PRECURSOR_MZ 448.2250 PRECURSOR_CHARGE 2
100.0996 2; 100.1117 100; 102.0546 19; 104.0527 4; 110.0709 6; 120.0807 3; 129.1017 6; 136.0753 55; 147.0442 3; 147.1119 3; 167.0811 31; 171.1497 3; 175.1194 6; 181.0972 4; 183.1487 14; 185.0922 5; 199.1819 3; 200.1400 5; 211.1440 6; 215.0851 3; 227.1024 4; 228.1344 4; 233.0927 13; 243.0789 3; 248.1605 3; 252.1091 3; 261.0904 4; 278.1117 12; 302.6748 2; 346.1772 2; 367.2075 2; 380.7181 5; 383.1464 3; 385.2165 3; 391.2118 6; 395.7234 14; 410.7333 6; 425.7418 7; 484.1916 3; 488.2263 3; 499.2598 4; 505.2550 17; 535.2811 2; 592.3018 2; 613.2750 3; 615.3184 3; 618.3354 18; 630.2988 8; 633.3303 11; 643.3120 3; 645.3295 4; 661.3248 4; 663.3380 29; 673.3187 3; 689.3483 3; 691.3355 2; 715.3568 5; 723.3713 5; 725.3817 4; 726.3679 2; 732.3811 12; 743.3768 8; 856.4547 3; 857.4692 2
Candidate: YNINICR
Confidence: firm
PTMs: none
Elemental formula: C38H62N12O11S
Precursor mass error: -3.0 ppm
Matched intensity: 23%
Order not fixed by the main ion series: I5-C6
Explained peaks: imm(Y) at 136.0753 | y1 at 175.1194 | b2-NH3 at 261.0904 | b2 at 278.1117 | y3 at 391.2118 | y4-NH3 at 488.2263 | y4 at 505.2550 | y6-NH3 at 715.3568 | y6 at 732.3811

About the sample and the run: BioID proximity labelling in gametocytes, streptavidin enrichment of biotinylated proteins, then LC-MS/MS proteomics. Sample details: organism: Plasmodium falciparum. The protease used was trypsin. Peptides were fragmented with HCD.